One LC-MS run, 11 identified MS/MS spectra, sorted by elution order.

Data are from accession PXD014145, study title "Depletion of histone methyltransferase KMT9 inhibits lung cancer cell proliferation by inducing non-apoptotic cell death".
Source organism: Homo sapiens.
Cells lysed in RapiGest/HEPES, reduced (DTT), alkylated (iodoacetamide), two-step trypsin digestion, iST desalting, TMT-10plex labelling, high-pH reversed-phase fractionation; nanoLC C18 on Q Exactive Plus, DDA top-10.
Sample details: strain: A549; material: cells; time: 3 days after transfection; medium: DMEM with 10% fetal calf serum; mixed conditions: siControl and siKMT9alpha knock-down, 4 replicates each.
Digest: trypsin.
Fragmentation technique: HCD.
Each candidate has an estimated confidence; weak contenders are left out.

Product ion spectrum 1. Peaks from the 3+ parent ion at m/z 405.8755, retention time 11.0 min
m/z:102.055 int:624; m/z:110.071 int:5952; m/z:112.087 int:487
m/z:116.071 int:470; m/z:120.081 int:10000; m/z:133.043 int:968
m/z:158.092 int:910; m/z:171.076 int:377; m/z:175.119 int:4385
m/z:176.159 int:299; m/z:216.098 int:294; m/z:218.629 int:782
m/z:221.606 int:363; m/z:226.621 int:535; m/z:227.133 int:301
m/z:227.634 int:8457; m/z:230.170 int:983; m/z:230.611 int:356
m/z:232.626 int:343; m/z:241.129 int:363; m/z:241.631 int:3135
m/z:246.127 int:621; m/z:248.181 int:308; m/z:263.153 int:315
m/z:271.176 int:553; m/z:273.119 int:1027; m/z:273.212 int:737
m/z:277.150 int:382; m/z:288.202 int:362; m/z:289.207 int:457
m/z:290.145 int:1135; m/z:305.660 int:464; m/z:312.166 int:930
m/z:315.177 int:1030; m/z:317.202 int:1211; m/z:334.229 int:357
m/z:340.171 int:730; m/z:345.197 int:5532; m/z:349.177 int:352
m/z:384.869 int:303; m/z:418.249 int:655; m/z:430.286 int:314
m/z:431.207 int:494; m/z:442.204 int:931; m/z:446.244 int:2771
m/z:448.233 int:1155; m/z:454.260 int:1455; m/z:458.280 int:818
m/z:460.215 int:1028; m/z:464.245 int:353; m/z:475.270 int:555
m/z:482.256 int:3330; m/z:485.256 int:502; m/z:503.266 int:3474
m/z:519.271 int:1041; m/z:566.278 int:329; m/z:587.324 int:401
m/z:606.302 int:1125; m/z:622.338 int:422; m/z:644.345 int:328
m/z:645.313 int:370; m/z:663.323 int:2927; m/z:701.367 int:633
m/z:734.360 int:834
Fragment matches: 110.071 imm H, 112.087 imm R-NH3, 133.043 imm C(cam), 158.092 y1-NH3, 175.119 y1, 216.098 AGS internal, 230.170 whole tag, 232.626 b2-H2O²⁺, 241.631 b2²⁺, 271.176 y2-NH3, 277.150 b3²⁺, 288.202 y2, 305.660 b4²⁺, 317.202 a1, 340.171 b5-H2O²⁺, 345.197 b1, 349.177 b5²⁺, 431.207 y3-NH3, 448.233 y3, 454.260 a2, 464.245 b2-H2O, 482.256 b2, 519.271 y4, 606.302 y5, 645.313 y6-H2O, 663.323 y6, 734.360 y7
Sequence: [+229.1629]-DHAGSAC[+57.0215]LR (99%)

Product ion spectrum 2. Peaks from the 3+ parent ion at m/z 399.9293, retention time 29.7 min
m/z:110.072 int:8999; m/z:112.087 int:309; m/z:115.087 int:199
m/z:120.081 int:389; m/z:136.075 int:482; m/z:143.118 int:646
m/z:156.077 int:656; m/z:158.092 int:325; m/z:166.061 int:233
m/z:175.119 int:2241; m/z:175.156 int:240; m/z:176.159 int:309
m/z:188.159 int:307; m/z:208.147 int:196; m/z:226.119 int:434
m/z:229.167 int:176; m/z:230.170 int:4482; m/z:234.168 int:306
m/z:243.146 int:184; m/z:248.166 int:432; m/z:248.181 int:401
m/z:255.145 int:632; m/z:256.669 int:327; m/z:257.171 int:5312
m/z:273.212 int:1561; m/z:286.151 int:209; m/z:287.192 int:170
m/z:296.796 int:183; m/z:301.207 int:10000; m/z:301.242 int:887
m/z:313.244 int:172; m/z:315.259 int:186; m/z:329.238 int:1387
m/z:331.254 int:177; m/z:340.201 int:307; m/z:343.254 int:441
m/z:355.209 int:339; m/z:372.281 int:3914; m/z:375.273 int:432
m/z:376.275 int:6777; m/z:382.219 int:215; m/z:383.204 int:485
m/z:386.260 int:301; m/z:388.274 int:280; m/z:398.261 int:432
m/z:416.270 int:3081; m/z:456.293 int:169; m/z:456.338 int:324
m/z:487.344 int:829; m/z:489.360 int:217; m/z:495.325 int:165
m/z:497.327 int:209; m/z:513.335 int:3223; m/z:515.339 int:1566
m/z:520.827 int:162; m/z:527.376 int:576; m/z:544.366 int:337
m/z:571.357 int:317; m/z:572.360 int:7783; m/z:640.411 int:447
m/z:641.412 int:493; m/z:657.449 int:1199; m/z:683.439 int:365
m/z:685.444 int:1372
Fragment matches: 110.072 imm H, 230.170 whole tag, 257.171 y2²⁺, 301.242 a1, 329.238 b1, 376.275 y1, 388.274 a2, 398.261 b2-H2O, 416.270 b2, 487.344 a3, 495.325 y2-H2O, 497.327 b3-H2O, 513.335 y2, 515.339 b3, 544.366 a4, 572.360 b4, 657.449 a5, 683.439 y4, 685.444 b5
Sequence: [+229.1629]-VSVGIHK[+229.1629] (99%)

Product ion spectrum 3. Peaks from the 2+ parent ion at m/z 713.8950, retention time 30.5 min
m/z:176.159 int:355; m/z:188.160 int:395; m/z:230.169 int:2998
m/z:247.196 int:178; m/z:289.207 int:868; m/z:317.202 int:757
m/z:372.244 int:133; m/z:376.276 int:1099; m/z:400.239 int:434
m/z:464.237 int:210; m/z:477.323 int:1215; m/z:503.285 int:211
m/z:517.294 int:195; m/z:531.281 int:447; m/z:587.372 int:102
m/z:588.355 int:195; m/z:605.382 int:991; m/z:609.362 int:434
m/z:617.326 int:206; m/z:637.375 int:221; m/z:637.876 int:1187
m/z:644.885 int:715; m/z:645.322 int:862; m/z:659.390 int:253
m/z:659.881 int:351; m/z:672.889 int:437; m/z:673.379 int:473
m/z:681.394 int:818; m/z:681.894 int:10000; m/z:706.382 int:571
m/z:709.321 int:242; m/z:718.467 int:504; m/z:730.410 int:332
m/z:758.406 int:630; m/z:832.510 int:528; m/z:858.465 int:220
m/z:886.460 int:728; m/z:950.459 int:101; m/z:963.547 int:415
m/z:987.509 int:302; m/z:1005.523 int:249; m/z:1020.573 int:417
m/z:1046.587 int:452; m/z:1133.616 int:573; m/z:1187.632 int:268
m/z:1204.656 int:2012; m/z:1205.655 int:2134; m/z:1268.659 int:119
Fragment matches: 230.169 whole tag, 289.207 a1, 317.202 b1, 376.276 y1, 400.239 b2-CH4SO, 464.237 b2, 477.323 y2, 531.281 b3-CH4SO, 587.372 y3-H2O, 588.355 y3-NH3, 605.382 y3, 645.322 b4-CH4SO, 681.894 prec-CH4SO²⁺, 709.321 b4, 718.467 y4, 758.406 b5-CH4SO, 832.510 y5, 886.460 b6-CH4SO, 950.459 b6, 963.547 y6, 987.509 b7-CH4SO, 1046.587 y7-CH4SO
Sequence: [+229.1629]-SM[+15.9949]MNLQTK[+229.1629] (99%)

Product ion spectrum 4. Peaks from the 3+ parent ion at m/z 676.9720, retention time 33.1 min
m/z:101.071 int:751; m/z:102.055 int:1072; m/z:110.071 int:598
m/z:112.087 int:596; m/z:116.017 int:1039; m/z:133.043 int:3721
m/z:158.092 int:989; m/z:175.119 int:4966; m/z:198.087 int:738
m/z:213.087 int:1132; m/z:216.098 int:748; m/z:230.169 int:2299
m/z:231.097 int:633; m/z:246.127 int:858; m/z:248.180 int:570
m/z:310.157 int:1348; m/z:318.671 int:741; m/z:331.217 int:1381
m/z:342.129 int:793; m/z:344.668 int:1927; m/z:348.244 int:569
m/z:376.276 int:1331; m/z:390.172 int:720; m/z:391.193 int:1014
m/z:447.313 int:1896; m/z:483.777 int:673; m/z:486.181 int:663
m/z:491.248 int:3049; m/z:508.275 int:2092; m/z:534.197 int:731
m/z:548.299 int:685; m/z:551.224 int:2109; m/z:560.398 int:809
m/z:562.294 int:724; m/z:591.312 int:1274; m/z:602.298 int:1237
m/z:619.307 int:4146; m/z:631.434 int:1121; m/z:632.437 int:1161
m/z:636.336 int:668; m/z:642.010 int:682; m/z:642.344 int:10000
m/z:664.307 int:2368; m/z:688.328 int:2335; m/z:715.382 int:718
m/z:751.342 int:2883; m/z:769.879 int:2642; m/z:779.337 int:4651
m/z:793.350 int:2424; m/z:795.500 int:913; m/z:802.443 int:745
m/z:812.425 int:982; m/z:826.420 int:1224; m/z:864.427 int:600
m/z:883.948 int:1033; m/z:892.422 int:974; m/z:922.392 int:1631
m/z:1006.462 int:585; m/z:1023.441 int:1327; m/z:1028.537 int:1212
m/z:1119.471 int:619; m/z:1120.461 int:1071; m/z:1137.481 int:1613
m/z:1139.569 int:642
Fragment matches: 101.071 imm Q, 102.055 imm E, 112.087 imm R-NH3, 133.043 imm C(cam), 158.092 y1-NH3, 175.119 y1, 230.169 whole tag, 331.217 b1, 391.193 y3, 491.248 b2, 534.197 y4-NH3, 551.224 y4, 591.312 a3, 619.307 b3, 664.307 y5, 751.342 a4, 779.337 b4, 793.350 y6, 864.427 a5, 892.422 b5, 922.392 y7, 1006.462 b6, 1023.441 y8, 1119.471 y9-H2O, 1120.461 y9-NH3, 1137.481 y9
Sequence: [+229.1629]-TC[+57.0215]QC[+57.0215]INTEELC[+57.0215]SER (99%)

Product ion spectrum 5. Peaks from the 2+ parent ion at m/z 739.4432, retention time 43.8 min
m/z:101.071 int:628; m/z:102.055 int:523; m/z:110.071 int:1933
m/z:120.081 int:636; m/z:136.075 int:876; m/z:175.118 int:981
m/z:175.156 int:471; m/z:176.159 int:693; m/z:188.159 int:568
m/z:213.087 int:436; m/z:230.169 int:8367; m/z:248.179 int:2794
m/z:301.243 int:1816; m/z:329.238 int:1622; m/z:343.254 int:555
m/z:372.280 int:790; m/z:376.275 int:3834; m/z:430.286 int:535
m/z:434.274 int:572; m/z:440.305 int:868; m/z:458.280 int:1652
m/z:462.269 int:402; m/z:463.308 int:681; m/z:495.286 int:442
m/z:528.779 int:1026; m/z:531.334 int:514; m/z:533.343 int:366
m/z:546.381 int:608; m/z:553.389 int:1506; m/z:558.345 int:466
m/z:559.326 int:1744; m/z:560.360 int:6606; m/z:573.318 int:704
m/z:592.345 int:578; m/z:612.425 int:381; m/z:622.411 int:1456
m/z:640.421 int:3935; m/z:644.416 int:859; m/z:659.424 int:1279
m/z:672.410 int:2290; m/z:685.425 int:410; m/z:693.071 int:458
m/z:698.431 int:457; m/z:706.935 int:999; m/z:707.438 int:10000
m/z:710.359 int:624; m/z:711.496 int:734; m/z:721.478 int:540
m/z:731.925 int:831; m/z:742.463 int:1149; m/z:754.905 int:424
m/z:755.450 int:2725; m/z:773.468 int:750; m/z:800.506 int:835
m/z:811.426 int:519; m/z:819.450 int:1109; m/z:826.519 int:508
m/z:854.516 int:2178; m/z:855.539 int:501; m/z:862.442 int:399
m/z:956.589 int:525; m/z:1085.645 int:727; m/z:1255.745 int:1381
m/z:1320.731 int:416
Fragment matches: 102.055 imm E, 230.169 whole tag, 301.243 a1, 329.238 b1, 376.275 y1, 430.286 a2, 458.280 b2, 463.308 y2, 531.334 a3, 559.326 b3, 560.360 y3, 644.416 a4, 659.424 y4, 672.410 b4, 707.438 prec-CH4SO²⁺, 742.463 y5-CH4SO, 755.450 b5-CH4SO, 819.450 b5, 854.516 b6-CH4SO, 956.589 y7-CH4SO
Sequence: [+229.1629]-VETLM[+15.9949]VPSK[+229.1629] (90%)

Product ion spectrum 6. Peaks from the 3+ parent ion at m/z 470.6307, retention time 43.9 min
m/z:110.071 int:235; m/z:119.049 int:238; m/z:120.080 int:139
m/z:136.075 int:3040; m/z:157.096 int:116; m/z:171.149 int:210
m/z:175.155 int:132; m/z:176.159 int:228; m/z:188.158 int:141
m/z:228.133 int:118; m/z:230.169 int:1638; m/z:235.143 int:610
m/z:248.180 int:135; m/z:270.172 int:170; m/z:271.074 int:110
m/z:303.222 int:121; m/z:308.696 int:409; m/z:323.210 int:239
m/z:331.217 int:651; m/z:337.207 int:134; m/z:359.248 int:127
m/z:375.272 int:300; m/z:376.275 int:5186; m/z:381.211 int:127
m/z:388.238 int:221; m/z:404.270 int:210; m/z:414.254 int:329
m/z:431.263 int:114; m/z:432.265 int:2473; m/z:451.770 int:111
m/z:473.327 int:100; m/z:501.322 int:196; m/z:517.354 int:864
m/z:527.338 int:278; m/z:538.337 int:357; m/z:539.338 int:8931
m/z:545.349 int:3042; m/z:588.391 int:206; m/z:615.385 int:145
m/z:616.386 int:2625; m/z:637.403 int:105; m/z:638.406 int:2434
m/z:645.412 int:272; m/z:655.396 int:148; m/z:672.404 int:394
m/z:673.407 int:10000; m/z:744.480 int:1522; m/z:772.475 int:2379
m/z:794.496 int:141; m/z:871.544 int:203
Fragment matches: 136.075 imm Y, 228.133 LN internal, 230.169 whole tag, 270.172 y2²⁺, 303.222 a1, 331.217 b1, 359.248 y1-NH3, 376.275 y1, 517.354 a3, 527.338 b3-H2O, 539.338 y2, 545.349 b3, 638.406 y3, 744.480 a5, 772.475 b5, 871.544 b6
Sequence: [+229.1629]-TITLNVYK[+229.1629] (85%) / [+229.1629]-TTILNVYK[+229.1629] (10%)
These differ by one swap of neighbours.

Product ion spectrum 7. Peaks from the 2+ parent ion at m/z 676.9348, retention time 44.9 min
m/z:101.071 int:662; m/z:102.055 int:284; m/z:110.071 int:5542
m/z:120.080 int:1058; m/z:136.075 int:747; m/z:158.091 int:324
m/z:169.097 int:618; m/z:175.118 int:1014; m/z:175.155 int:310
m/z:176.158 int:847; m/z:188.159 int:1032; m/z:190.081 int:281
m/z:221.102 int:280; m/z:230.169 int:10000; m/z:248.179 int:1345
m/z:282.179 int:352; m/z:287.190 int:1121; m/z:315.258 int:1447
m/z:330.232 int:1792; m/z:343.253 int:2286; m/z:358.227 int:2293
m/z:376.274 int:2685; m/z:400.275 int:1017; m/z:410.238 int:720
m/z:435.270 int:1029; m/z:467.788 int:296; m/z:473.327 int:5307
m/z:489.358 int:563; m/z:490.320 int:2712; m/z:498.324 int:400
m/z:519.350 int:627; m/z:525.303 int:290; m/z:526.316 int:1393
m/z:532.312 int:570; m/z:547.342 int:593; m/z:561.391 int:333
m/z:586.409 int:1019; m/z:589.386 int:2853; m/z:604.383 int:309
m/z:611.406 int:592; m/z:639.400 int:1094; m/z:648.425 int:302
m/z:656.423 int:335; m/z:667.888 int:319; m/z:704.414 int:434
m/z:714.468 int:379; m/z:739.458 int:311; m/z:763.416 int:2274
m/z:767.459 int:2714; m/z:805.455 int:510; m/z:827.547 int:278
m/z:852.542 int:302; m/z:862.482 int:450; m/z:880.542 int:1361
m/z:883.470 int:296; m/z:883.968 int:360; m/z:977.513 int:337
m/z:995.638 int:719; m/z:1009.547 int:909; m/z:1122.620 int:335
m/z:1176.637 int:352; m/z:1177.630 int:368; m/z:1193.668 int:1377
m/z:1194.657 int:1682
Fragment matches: 101.071 imm Q, 230.169 whole tag, 282.179 PAL internal, 287.190 b1, 330.232 a2, 358.227 b2, 376.274 y1, 410.238 PALQ internal, 473.327 y2, 498.324 y7²⁺, 526.316 b4, 586.409 y3, 611.406 a5, 639.400 b5, 714.468 y4, 739.458 a6, 767.459 b6, 827.547 y5, 852.542 a7, 880.542 b7, 995.638 y7
Sequence: [+229.1629]-GAPALQLPK[+229.1629] (99%)
Another precursor seems to contribute: [+229.1629]-LGFTDVNK[+229.1629]/2 at m/z 676.40, with 400.275 b2, 490.320 y2, 547.342 b3, 589.386 y3, 704.414 y4, 763.416 b5, 805.455 y5, 862.482 b6, 1009.547 y7

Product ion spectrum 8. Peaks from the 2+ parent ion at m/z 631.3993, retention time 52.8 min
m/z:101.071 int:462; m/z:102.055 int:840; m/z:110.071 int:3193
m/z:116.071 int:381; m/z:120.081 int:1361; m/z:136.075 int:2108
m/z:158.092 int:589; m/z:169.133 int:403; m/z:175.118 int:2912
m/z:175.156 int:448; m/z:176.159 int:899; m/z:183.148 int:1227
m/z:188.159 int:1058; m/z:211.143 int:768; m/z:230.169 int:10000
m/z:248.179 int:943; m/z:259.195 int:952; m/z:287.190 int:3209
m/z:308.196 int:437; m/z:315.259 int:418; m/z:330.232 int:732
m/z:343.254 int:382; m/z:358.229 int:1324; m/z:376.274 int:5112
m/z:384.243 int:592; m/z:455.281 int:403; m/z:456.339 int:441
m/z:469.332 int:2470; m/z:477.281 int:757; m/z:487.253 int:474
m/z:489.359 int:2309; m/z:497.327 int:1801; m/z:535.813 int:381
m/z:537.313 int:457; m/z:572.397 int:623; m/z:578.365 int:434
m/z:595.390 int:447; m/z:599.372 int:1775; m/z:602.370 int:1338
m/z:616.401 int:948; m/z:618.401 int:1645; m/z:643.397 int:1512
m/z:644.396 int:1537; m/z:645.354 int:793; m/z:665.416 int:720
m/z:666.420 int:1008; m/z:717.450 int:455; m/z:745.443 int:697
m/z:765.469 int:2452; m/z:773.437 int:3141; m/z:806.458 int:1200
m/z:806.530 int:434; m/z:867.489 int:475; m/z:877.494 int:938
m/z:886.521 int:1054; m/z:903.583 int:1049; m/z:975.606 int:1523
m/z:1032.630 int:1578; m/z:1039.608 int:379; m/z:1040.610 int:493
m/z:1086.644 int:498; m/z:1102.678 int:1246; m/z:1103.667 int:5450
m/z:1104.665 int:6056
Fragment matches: 102.055 imm E, 120.081 imm F, 230.169 whole tag, 259.195 a1, 287.190 b1, 376.274 y1, 384.243 b2, 469.332 a3, 487.253 PIFE internal, 489.359 y2, 497.327 b3, 616.401 a4, 618.401 y3, 644.396 b4, 745.443 a5, 765.469 y4, 773.437 b5, 886.521 b6, 975.606 y6
Sequence: [+229.1629]-GPIFELK[+229.1629] (99%)
Another precursor seems to contribute: [+229.1629]-AIGTAYAVLSNPEK[+229.1629]/3 at m/z 631.37, with 602.370 y3, 643.397 b5, 806.458 b6, 877.494 b7

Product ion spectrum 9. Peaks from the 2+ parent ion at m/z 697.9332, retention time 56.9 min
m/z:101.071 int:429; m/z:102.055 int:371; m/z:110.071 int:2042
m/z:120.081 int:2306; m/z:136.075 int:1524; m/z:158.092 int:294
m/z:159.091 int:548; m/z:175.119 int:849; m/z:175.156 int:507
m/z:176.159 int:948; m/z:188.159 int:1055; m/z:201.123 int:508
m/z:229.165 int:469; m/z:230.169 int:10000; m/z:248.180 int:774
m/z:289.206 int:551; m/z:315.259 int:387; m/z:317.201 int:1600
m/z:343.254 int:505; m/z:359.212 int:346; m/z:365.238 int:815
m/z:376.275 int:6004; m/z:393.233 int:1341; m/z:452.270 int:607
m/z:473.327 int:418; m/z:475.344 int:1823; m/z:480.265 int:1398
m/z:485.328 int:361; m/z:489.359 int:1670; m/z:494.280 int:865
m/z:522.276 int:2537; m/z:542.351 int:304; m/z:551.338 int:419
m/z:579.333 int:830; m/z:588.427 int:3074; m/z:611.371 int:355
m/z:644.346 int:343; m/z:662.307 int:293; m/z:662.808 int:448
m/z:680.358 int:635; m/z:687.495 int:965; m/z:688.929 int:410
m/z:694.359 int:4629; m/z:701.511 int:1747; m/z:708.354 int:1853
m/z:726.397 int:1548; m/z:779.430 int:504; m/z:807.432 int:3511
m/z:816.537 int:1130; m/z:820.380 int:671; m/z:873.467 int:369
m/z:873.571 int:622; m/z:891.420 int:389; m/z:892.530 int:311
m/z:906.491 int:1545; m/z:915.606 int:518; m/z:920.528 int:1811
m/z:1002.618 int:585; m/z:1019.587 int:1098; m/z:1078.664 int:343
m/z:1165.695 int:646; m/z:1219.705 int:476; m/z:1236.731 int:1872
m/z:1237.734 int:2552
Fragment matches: 136.075 imm Y, 230.169 whole tag, 289.206 a1, 317.201 b1, 376.275 y1, 452.270 a2, 475.344 y2, 480.265 b2, 551.338 a3, 579.333 b3, 588.427 y3, 688.929 prec-H2O²⁺, 694.359 b4, 701.511 y4, 816.537 y5, 892.530 a6, 915.606 y6, 920.528 b6, 1019.587 b7, 1078.664 y7
Sequence: [+229.1629]-SYVDLLVK[+229.1629] (90%)

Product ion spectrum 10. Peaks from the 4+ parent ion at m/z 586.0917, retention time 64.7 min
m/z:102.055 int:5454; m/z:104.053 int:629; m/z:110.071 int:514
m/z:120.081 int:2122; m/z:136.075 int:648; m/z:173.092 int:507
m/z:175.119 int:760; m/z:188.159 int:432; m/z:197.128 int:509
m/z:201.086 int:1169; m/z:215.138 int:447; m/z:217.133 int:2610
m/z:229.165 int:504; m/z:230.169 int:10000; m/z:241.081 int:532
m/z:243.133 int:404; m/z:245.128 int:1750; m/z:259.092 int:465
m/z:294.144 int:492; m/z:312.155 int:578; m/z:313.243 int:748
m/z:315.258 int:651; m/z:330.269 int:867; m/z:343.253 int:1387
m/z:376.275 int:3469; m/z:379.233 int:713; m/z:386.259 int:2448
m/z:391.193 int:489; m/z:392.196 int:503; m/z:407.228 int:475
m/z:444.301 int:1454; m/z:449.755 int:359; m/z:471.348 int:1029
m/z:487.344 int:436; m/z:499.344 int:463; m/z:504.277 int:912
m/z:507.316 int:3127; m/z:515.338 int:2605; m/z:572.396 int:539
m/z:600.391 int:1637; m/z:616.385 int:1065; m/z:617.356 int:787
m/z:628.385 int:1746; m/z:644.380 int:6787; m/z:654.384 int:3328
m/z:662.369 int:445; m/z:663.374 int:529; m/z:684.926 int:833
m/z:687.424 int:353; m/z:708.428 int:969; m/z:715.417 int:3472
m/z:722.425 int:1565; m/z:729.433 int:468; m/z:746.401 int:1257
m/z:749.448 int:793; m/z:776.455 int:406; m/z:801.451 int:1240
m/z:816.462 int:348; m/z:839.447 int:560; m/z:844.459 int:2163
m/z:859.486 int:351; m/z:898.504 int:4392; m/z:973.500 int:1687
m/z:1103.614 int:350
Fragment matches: 102.055 imm E, 104.053 imm M, 120.081 imm F, 173.092 TA internal, 201.086 AE internal, 215.138 EL-CO internal, 217.133 PF-CO internal, 230.169 whole tag, 241.081 EE-H2O internal, 243.133 EL internal, 245.128 PF internal, 259.092 EE internal, 315.258 a1, 343.253 b1, 376.275 y1, 392.196 PFF internal, 444.301 b2, 449.755 y5²⁺, 471.348 LK[+229.1629] internal, 487.344 a3, 507.316 y2, 515.338 b3, 600.391 ELK[+229.1629] internal, 616.385 a4, 628.385 y6²⁺, 644.380 b4, 654.384 y3, 684.926 y7²⁺, 687.424 a5, 715.417 b5, 722.425 b9²⁺, 729.433 EELK[+229.1629] internal, 749.448 y8²⁺, 801.451 y4, 816.462 a6, 844.459 b6, 898.504 y5, 973.500 b7
Sequence: [+229.1629]-LTAEAEELK[+229.1629]PFFMK[+229.1629] (99%)

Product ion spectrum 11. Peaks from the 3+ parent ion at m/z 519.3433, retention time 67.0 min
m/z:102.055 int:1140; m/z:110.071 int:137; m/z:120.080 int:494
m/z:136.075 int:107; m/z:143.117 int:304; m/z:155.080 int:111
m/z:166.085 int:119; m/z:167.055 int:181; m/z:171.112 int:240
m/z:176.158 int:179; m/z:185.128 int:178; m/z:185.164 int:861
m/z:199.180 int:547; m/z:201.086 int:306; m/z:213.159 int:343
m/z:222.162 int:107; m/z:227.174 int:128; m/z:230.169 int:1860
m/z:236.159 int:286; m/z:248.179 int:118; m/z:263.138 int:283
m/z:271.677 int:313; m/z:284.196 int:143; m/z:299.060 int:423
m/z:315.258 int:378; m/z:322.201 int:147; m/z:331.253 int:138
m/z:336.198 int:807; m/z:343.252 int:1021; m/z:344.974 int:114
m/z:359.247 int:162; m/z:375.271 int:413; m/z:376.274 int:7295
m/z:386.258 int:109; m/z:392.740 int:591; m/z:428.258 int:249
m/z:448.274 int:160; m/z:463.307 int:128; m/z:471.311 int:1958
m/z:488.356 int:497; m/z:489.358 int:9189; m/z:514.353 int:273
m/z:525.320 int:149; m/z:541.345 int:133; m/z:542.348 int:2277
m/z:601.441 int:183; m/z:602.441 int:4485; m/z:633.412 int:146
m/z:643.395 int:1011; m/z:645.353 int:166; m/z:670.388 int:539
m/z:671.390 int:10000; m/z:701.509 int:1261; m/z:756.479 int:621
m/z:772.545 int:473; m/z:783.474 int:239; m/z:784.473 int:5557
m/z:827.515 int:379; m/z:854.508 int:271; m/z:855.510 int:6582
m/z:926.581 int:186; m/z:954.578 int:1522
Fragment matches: 102.055 imm E, 143.117 AV-CO internal, 171.112 AV internal, 185.128 LA internal, 185.164 VI-CO internal, 199.180 IL-CO internal, 201.086 AE internal, 213.159 VI internal, 227.174 IL internal, 230.169 whole tag, 284.196 LAV internal, 315.258 a1, 343.252 b1, 359.247 y1-NH3, 376.274 y1, 471.311 b2, 489.358 y2, 514.353 a3, 525.320 b3-NH3, 542.348 b3, 602.441 y3, 643.395 a4, 671.390 b4, 701.509 y4, 756.479 a5, 772.545 y5, 784.473 b5, 827.515 a6, 855.510 b6, 926.581 a7, 954.578 b7
Sequence: [+229.1629]-IQAELAVILK[+229.1629] (99%)